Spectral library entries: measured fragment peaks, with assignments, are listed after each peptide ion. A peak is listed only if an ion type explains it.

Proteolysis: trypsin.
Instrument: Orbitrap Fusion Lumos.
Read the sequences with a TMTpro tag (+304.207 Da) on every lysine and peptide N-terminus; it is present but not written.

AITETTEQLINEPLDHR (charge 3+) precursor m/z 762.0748
[
175.118  12% y1
213.086  6% internal-TE-H2O
231.096  10% internal-TE
240.097  9% internal-EQ-H2O
258.108  8% internal-EQ
305.215  5% intact tag
312.177  100% y2
319.174  5% y5++
326.171  4% internal-PLD
359.156  7% internal-TEQ
376.251  17% b1
489.335  31% b2
572.372  9% b3-H2O
590.382  29% b3
637.340  64% y5
701.415  5% b4-H2O
719.424  53% b4
748.371  4% y6-H2O
766.380  16% y6
802.463  13% b5-H2O
820.472  35% b5
863.400  9% y7-NH3
880.424  59% y7
903.507  17% b6-H2O
921.519  22% b6
976.485  5% y8-NH3
993.508  47% y8
1022.566  6% a7
1032.551  8% b7-H2O
1050.561  29% b7
1106.593  27% y9
1178.621  22% b8
1217.626  6% y10-NH3
1234.653  10% y10
1363.698  7% y11
]
Chance of being right: 0.99